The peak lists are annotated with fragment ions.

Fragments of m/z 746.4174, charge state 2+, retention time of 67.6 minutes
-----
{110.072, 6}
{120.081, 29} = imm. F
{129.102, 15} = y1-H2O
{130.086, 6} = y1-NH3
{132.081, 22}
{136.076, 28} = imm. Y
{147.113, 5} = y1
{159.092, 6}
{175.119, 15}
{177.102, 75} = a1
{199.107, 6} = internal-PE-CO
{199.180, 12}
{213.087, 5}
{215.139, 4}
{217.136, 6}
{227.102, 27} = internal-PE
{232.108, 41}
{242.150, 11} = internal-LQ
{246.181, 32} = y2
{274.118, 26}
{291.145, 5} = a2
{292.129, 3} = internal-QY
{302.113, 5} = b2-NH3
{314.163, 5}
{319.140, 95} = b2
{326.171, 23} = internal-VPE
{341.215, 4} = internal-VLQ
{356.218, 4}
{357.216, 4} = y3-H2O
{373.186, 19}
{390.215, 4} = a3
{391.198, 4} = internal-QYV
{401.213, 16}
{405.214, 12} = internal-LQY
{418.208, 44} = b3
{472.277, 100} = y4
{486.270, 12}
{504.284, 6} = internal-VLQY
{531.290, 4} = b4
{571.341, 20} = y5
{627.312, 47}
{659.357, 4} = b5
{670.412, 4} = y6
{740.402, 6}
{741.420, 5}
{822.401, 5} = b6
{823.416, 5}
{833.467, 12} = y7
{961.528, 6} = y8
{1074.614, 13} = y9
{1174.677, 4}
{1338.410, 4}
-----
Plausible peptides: {"(cam)-FNVLQYVVPEVK": "70%", "other": "30%"}
Precursor neutral mass: 1490.820 Da

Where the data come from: The sample is from Homo sapiens. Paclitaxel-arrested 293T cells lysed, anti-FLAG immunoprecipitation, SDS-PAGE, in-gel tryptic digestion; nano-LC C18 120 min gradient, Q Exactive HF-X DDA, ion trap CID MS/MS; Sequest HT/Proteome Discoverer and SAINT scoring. Sample conditions: strain: HEK293T; material: cells; treatment: paclitaxel (mitotic arrest); time: mitosis; medium: DMEM with 10% fetal bovine serum; extract: anti-FLAG immunoprecipitation, in-gel digest. Enzymatic digestion was performed using trypsin. How were the ions fragmented? By HCD.